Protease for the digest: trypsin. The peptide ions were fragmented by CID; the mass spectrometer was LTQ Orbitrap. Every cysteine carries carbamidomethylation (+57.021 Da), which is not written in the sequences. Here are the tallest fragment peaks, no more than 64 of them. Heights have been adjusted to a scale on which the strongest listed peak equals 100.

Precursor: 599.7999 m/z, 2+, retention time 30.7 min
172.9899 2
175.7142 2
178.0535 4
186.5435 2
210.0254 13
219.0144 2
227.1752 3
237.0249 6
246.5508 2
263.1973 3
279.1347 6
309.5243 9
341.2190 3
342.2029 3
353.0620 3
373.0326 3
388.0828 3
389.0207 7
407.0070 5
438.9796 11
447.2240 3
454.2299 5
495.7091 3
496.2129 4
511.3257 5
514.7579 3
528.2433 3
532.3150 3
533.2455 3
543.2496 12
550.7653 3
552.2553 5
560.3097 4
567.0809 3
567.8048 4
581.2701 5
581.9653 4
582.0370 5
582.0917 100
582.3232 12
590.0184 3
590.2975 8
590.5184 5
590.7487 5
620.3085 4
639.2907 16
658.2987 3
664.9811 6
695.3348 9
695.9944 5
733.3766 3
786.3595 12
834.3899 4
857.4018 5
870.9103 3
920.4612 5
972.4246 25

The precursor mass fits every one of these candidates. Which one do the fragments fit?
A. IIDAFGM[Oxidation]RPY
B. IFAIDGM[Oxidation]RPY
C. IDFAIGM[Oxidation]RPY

A: IIDAFGM[Oxidation]RPY.

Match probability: 99%
Assigned peaks: y8 972.4246 | y5 639.2907 | y9++ 543.2496 | y6 786.3595 | y2 279.1347 | b8 920.4612 | y7 857.4018 | b5 560.3097 | precursor-CH4SO++ 567.8048 | b2 227.1752 | internal IDAF 447.2240 | b3 342.2029 | a5 532.3150